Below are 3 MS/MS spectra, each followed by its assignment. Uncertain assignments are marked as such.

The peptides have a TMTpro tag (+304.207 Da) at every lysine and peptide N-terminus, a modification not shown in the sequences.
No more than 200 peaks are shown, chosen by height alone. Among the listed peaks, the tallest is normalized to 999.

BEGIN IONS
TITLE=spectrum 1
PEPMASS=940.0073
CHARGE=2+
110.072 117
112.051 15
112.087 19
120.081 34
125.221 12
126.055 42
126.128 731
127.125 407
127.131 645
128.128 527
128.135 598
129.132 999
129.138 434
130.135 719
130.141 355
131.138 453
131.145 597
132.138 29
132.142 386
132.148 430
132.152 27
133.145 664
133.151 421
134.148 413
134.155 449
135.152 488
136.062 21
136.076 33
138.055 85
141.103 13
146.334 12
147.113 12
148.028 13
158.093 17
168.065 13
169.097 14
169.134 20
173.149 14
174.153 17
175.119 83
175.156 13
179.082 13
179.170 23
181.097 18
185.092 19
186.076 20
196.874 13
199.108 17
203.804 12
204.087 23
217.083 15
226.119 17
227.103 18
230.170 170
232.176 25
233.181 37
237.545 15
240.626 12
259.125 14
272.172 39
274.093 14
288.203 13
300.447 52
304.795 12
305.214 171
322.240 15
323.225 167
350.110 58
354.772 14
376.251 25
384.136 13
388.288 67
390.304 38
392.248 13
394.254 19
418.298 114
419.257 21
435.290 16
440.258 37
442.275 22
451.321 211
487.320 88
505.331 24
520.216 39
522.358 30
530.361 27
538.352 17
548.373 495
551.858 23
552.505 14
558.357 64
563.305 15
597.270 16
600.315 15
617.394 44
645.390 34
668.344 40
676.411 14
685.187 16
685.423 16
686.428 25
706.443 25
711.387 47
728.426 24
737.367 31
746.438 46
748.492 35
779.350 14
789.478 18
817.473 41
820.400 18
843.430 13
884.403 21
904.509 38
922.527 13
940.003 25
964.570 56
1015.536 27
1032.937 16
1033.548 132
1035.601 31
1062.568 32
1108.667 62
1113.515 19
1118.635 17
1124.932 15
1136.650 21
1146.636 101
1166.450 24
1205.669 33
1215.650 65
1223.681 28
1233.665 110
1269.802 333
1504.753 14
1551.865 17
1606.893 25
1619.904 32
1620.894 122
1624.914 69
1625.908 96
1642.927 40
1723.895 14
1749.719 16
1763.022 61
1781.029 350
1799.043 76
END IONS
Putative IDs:
1. LS[Phospho]ASTASELSPK: more likely than not
2. LSAS[Phospho]TASELSPK: less likely
Positional isomers that this scan does not fully resolve.
Peak assignments, assuming the first: [(129.132, "reporter"), (126.128, "reporter"), (130.135, "reporter"), (133.145, "reporter"), (127.131, "reporter"), (128.135, "reporter"), (131.145, "reporter"), (128.128, "reporter"), (548.373, "y2+"), (135.152, "reporter"), (131.138, "reporter"), (134.155, "reporter"), (129.138, "reporter"), (132.148, "reporter"), (133.151, "reporter"), (134.148, "reporter"), (127.125, "reporter"), (132.142, "reporter"), (130.141, "reporter"), (451.321, "y1+"), (305.214, "tag ion"), (1033.548, "b8-H3PO4+"), (418.298, "b1+"), (1233.665, "b10-H3PO4+"), (1146.636, "b9-H3PO4+"), (487.320, "b2-H3PO4+"), (558.357, "b3-H3PO4+"), (964.570, "y6+"), (746.438, "b5-H3PO4+"), (617.394, "y3-H2O+"), (817.473, "b6-H3PO4+"), (390.304, "a1+"), (904.509, "b7-H3PO4+"), (748.492, "y4+"), (645.390, "b4-H3PO4+"), (1205.669, "y9-H2O+"), (1035.601, "y7+"), (132.138, "reporter"), (1223.681, "y9+"), (132.152, "reporter"), (530.361, "y2-H2O+"), (940.003, "precursor++"), (1136.650, "y8+"), (1113.515, "b8-H2O+"), (1118.635, "y8-H2O+")]

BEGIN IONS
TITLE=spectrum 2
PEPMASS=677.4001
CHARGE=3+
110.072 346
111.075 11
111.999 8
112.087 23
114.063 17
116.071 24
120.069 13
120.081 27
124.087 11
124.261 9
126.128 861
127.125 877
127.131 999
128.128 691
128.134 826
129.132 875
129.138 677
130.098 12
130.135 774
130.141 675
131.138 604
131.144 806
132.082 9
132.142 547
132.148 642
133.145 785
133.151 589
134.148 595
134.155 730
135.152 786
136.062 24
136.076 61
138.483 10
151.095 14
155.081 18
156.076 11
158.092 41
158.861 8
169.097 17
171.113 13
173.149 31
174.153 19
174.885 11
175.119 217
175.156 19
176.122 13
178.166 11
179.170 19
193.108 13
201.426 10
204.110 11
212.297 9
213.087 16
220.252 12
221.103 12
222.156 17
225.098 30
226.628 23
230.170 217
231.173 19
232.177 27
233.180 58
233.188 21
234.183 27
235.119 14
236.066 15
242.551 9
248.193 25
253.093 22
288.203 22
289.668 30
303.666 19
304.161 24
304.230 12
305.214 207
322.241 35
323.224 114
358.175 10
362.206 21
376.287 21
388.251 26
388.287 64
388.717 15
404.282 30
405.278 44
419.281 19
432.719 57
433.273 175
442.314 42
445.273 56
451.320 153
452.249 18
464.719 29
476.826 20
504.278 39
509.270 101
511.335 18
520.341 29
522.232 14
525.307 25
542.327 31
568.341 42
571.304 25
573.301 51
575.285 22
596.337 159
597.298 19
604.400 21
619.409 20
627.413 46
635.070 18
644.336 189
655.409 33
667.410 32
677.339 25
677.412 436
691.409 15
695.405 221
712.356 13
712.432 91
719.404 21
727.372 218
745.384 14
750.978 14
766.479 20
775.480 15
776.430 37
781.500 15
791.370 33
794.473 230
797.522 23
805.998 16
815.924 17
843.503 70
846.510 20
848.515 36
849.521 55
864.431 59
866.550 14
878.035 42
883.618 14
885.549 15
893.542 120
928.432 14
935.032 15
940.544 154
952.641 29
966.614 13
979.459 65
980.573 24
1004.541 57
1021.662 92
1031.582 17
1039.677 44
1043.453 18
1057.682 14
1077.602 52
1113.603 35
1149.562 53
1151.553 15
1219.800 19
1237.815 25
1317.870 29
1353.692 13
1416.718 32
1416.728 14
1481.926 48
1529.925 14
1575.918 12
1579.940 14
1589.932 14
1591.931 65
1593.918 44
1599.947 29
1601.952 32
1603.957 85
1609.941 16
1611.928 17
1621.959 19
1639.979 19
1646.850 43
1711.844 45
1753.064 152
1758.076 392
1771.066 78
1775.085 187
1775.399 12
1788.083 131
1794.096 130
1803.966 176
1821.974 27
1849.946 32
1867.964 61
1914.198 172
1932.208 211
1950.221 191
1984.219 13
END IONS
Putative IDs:
1. QYVVVSS[Phospho]KK: almost certain
Peak assignments: [(127.131, "reporter"), (127.125, "reporter"), (129.132, "reporter"), (126.128, "reporter"), (128.134, "reporter"), (131.144, "reporter"), (135.152, "reporter"), (133.145, "reporter"), (130.135, "reporter"), (134.155, "reporter"), (128.128, "reporter"), (129.138, "reporter"), (130.141, "reporter"), (132.148, "reporter"), (131.138, "reporter"), (134.148, "reporter"), (133.151, "reporter"), (132.142, "reporter"), (794.473, "b4+"), (695.405, "b3+"), (305.214, "tag ion"), (433.273, "b1+"), (596.337, "b2+"), (451.320, "y1+"), (893.542, "b5+"), (136.076, "immonium Y"), (1039.677, "y4-H3PO4+"), (405.278, "a1+"), (442.314, "y2++"), (568.341, "a2+"), (667.410, "a3+"), (520.341, "y4-H3PO4++"), (952.641, "y3-H3PO4+"), (1237.815, "y6-H3PO4+"), (980.573, "b6+"), (476.826, "y3-H3PO4++"), (619.409, "y6-H3PO4++"), (766.479, "a4+"), (883.618, "y2+")]

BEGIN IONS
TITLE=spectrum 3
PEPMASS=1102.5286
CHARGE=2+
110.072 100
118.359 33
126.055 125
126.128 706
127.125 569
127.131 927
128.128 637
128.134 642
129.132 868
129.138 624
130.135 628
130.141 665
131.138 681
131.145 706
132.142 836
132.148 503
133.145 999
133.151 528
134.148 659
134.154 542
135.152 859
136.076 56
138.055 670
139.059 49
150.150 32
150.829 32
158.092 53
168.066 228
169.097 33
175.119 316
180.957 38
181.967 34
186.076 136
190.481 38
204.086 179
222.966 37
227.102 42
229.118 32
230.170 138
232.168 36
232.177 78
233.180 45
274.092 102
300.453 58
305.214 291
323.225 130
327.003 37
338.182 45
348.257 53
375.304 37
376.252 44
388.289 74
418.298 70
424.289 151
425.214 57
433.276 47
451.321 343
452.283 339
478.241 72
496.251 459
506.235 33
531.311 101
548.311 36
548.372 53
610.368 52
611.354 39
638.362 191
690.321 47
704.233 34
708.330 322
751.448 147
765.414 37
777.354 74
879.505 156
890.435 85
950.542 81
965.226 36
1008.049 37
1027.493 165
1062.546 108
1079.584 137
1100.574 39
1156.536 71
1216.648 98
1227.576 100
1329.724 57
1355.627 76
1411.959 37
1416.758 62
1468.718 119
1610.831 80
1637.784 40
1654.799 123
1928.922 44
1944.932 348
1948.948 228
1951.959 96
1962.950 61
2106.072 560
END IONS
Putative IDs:
1. FWLQAEHLS[Phospho]PDASYR: almost certain
Peak assignments: [(133.145, "reporter"), (127.131, "reporter"), (129.132, "reporter"), (135.152, "reporter"), (132.142, "reporter"), (126.128, "reporter"), (131.145, "reporter"), (131.138, "reporter"), (130.141, "reporter"), (134.148, "reporter"), (128.134, "reporter"), (128.128, "reporter"), (130.135, "reporter"), (129.138, "reporter"), (127.125, "reporter"), (134.154, "reporter"), (133.151, "reporter"), (132.148, "reporter"), (496.251, "y4+"), (452.283, "b1+"), (708.330, "y6+"), (175.119, "y1+"), (305.214, "tag ion"), (638.362, "b2+"), (1027.493, "y9-H3PO4+"), (879.505, "b4+"), (424.289, "a1+"), (751.448, "b3+"), (1079.584, "b6+"), (1654.799, "y14-H3PO4+"), (1468.718, "y13-H3PO4+"), (110.072, "immonium H"), (1227.576, "y11-H3PO4+"), (1216.648, "b7+"), (950.542, "b5+"), (1610.831, "b11-H3PO4+"), (1355.627, "y12-H3PO4+"), (777.354, "y7-H3PO4+"), (478.241, "y4-H2O+"), (1156.536, "y10-H3PO4+"), (425.214, "y3+"), (1329.724, "b8+"), (136.076, "immonium Y"), (158.092, "y1-NH3+"), (610.368, "a2+"), (690.321, "y6-H2O+"), (338.182, "y2+")]

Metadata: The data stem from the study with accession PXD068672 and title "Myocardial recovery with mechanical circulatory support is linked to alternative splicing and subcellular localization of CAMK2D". The analysed material came from Homo sapiens. The proteins were cleaved with trypsin. Tandem mass spectra were obtained on Q Exactive HF-X. These are deconvoluted peaks, so an ion of higher charge, the precursor included, can appear at its 1+ m/z.